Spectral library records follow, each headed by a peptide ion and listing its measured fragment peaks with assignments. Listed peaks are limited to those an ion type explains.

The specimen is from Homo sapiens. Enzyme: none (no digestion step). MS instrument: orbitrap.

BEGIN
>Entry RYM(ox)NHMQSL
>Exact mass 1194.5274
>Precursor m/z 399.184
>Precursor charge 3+
84.045: 0.11 immonium Q-NH3
86.097: 0.56 immonium L/I
101.071: 0.08 immonium Q
104.053: 0.18 immonium M
110.071: 0.12 immonium H
132.102: 0.21 y1
136.076: 0.08 immonium Y
219.134: 0.06 y2
320.169: 0.03 b2
393.179: 0.04 parent-H2O+++
517.250: 0.06 b4-CH4SO
581.249: 0.08 b4
654.309: 0.23 b5-CH4SO
690.312: 0.65 a5
701.285: 0.05 b5-NH3
718.308: 1.00 b5
849.346: 0.26 b6
913.407: 0.07 b7-CH4SO
977.405: 0.20 b7
1046.418: 0.08 b8-H2O
1195.533: 0.23 parent
END
How sure: very high

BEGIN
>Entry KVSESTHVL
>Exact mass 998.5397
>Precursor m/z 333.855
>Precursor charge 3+
84.045: 0.46 immonium E-H2O
84.081: 0.94 immonium K-NH3
86.097: 1.00 immonium L/I
102.055: 0.46 immonium E
110.071: 0.62 immonium H
132.102: 0.28 y1
228.170: 0.22 b2
315.202: 0.26 b3
368.229: 0.15 y3
444.244: 0.15 b4
469.277: 0.19 y4
556.308: 0.13 y5
END
How sure: very high

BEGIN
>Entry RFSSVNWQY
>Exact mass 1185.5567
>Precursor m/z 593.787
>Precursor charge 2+
101.072: 0.12 immonium Q
120.081: 0.28 immonium F
136.076: 0.23 immonium Y
159.092: 0.71 immonium W
182.082: 0.20 y1
273.133: 0.05 internal-NW-CO
292.130: 0.15 y2-H2O
293.112: 0.15 y2-NH3
301.129: 0.04 internal-NW
315.145: 0.05 internal-WQ
478.242: 0.09 b4
549.316: 0.12 a5
577.312: 0.22 b5
663.362: 0.09 a6
674.324: 0.05 b6-NH3
691.353: 1.00 b6
849.439: 0.33 a7
877.430: 0.23 b7
1005.487: 0.09 b8
END
How sure: very high

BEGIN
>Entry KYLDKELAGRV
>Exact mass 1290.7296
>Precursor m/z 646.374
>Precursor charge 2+
101.106: 0.06 a1
136.076: 0.11 immonium Y
264.172: 0.02 a2
274.157: 0.04 b2-H2O
275.138: 0.04 b2-NH3
292.167: 0.06 b2
331.209: 0.05 y3
387.238: 0.05 b3-H2O
402.247: 0.08 y4
405.250: 0.06 b3
515.332: 0.14 y5
520.278: 0.11 b4
637.370: 0.02 parent-H2O++
644.374: 0.24 y6
648.375: 0.03 b5
772.469: 0.38 y7
887.495: 0.37 y8
1000.581: 0.55 y9
1163.646: 0.39 y10
1174.650: 0.06 b10
1291.744: 1.00 parent
END
How sure: very high

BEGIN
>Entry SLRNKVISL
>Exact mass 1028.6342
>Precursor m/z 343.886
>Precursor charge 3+
72.081: 0.30 immonium V
84.082: 0.06 immonium K-NH3
86.097: 1.00 immonium L/I
132.102: 0.19 y1
173.129: 0.12 a2
201.124: 0.05 b2
219.134: 0.05 y2
357.225: 0.01 b3
471.270: 0.02 b4
599.361: 0.05 b5
670.438: 0.04 a6
680.421: 0.07 b6-H2O
698.433: 0.08 b6
END
How sure: very high